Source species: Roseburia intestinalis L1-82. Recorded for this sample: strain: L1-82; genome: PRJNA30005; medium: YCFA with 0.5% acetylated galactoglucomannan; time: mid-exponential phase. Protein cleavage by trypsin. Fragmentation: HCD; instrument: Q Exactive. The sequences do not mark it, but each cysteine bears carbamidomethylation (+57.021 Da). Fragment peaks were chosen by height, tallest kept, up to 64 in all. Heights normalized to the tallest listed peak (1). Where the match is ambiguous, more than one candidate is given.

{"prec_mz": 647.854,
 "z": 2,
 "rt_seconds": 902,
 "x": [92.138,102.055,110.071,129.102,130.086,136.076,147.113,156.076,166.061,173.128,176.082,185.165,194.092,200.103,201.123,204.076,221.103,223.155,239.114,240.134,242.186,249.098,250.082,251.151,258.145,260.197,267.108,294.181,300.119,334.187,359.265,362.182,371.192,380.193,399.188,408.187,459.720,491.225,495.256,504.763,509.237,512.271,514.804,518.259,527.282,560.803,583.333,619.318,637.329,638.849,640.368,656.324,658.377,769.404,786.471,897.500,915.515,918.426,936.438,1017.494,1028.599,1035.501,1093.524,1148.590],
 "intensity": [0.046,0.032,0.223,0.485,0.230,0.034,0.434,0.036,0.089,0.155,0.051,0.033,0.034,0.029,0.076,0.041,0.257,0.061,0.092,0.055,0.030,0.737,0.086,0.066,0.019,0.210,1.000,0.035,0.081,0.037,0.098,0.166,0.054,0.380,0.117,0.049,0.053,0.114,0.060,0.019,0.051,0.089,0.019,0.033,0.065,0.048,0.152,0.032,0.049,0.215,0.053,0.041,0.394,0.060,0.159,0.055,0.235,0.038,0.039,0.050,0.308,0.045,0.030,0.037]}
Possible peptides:
1. EHIEKPSDVLK [0.99]
Mods: none
Backbone bonds with an ion: 8 of 10
From protein: 30S ribosomal protein S1 (rps1, C7GDH9)
Protein positions: 312-322
Organism: Roseburia intestinalis
Measured neutral mass: 1293.693 Da
Stretches of unproven order: P6-D8
Annotated peaks: 147.113 -> y1+ | 260.197 -> y2+ | 359.265 -> y3+ | 658.377 -> y6+ | 786.471 -> y7+ | 915.515 -> y8+ | 1028.599 -> y9+ | 514.804 -> y9++ | 583.333 -> y10++ | 267.108 -> b2+ | 380.193 -> b3+ | 509.237 -> b4+ | 637.329 -> b5+ | 936.438 -> b8+ | 1035.501 -> b9+ | 518.259 -> b9++ | 1148.590 -> b10+ | 129.102 -> y1-H2O+ | 130.086 -> y1-NH3+ | 242.186 -> y2-H2O+ | 640.368 -> y6-H2O+ | 897.500 -> y8-H2O+ | 249.098 -> b2-H2O+ | 362.182 -> b3-H2O+ | 491.225 -> b4-H2O+ | 619.318 -> b5-H2O+ | 918.426 -> b8-H2O+ | 459.720 -> b8-H2O++ | 1017.494 -> b9-H2O+ | 102.055 -> a1+ | 239.114 -> a2+ | 638.849 -> precursor-H2O++ | 223.155 -> HI-CO internal | 240.134 -> EK-H2O internal | 251.151 -> HI internal | 258.145 -> EK internal | 300.119 -> PSD internal | 399.188 -> PSDV internal | 512.271 -> PSDVL internal | 110.071 -> immonium H